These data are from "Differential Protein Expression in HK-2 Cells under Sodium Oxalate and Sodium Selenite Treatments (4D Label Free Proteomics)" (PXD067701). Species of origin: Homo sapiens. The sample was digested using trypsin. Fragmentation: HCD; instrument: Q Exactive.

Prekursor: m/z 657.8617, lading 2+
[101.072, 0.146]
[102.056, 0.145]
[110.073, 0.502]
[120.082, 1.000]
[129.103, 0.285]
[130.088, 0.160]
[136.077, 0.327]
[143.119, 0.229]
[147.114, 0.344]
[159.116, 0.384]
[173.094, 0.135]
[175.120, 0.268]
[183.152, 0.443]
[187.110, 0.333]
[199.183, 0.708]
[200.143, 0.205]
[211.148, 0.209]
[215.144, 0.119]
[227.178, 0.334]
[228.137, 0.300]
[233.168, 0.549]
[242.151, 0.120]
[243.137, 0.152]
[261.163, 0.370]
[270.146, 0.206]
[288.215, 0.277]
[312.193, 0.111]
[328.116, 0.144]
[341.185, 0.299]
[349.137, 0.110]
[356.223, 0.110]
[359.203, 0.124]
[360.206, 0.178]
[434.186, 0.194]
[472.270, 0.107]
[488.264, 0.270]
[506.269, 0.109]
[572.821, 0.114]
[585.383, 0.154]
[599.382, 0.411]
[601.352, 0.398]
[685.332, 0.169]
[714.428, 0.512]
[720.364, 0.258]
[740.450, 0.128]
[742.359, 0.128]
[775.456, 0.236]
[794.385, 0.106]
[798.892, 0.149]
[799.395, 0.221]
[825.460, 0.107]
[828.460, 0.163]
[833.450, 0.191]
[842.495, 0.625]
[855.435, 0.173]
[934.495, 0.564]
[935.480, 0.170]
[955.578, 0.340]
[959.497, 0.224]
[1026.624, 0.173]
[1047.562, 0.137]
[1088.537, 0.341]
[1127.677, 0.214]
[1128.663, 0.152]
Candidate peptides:
1) LLEMNDPELLK (99%)
Modifications: none; Theoretical neutral mass: 1313.6901 Da; Mass error: +14.3 ppm; Cleavages seen: 5 of 10; Protein: Ribosome-releasing factor 2, mitochondrial (GFM2, Q969S9); Residues: 261-271; Taxon: Homo sapiens; Order not fixed by the main ion series: N5-D6, P7-L10
Peak assignments:
147.11 → y1 +K
599.38 → y5
828.46 → y7 +ND
959.50 → y8 +M
1088.54 → y9 +E
227.18 → b2 +LL
356.22 → b3 +E
129.10 → y1-H2O
130.09 → y1-NH3
199.18 → a2
102.06 → imm E